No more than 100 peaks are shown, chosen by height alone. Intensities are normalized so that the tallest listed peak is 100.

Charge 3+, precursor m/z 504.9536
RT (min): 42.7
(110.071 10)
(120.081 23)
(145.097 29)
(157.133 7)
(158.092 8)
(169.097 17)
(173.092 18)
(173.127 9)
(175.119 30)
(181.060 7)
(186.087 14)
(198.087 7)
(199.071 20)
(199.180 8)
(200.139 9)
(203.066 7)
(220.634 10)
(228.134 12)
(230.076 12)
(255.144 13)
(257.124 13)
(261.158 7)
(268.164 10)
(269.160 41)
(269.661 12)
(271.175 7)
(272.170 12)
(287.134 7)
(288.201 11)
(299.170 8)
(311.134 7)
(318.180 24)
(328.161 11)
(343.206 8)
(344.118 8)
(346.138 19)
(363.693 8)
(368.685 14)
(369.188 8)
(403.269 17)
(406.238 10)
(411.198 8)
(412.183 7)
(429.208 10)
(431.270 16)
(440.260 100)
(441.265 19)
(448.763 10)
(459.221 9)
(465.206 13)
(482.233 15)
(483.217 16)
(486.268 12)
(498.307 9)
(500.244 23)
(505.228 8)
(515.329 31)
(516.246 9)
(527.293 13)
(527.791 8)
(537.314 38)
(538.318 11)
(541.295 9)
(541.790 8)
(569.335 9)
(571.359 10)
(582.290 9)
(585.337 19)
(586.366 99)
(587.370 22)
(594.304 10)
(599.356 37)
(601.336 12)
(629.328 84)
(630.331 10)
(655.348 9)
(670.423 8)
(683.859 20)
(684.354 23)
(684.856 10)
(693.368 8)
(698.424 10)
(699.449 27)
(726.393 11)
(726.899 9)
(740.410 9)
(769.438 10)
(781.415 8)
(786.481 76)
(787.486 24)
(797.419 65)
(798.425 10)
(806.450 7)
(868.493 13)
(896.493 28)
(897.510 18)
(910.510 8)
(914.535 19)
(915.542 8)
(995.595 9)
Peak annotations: y5 = 586.366, y7 = 786.481, y4 = 515.329, y1 = 175.119, a2 = 145.097, y6 = 699.449, y7 M+1 = 787.486, b6 = 500.244, y5 M+1 = 587.370, y8 = 914.535, y8-NH3 = 897.510, b2 = 173.092, b6-NH3 = 483.217, b6-H2O = 482.233, int ANA = 257.124, y2 = 288.201, int ANAA = 328.161, y8-H2O++ = 448.763, b5 = 429.208, y4-NH3 = 498.307, y9-H2O = 995.595, y5-NH3 = 569.335, b7-NH3 = 582.290, b5-H2O = 411.198, y8 M+1 = 915.542, y1-NH3 = 158.092, int AVQ = 299.170, b3 = 287.134, b5-NH3 = 412.183, y2-NH3 = 271.175
Sequence: TANAAAVQSIANILR
Assignment confidence: 99%
Other candidates: none found
PTMs: none; Chemical formula: C64H113N21O21; Bond coverage: 11 of 14; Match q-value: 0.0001; Organism: Toxoplasma gondii; Residues the ladder does not order: T1-A2, N12-I13

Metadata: The origin of the sample is Toxoplasma gondii GT1. Sample conditions: material: tachyzoites. Digestion enzyme: trypsin. These spectra were measured on Q Exactive.